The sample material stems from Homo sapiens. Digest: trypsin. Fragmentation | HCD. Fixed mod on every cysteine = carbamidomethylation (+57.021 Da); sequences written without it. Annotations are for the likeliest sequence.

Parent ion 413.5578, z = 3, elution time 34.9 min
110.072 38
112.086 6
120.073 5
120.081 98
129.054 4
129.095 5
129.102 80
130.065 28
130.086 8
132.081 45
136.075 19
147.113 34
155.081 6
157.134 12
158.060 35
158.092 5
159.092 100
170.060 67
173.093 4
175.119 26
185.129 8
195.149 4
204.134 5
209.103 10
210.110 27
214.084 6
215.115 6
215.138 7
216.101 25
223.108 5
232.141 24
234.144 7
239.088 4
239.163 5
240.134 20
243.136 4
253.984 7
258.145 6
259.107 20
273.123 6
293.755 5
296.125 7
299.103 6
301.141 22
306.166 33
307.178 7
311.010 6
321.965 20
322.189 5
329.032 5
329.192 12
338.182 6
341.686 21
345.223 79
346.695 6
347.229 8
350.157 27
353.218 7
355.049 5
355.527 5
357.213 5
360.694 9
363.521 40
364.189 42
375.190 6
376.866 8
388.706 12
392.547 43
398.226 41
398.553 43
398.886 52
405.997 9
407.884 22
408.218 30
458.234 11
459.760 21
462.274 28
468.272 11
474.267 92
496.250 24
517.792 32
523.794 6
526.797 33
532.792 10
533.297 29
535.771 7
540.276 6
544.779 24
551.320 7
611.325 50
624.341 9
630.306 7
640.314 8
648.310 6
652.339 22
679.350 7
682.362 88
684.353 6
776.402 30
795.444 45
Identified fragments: [(175.119, "y1"), (232.141, "y2"), (345.223, "y3"), (474.267, "y4"), (611.325, "y5"), (306.166, "y5^2"), (682.362, "y6"), (341.686, "y6^2"), (795.444, "y7"), (398.226, "y7^2"), (462.274, "y8^2"), (526.797, "y9^2"), (158.092, "y1-NH3"), (215.115, "y2-NH3"), (517.792, "y9-H2O^2"), (540.276, "b4-NH3"), (407.884, "precursor-NH3^3"), (322.189, "IAH internal"), (110.072, "immonium H"), (112.086, "immonium R-NH3"), (159.092, "immonium W"), (408.218, "precursor-NH3^3 iso1")]
Matches: {"WEKIAHELGR": "secure, 99%"}
Elemental formula: C56H87N17O15
Theoretical neutral mass: 1237.6568 Da
Organism: Homo sapiens
Precursor neutral mass: 1237.652 Da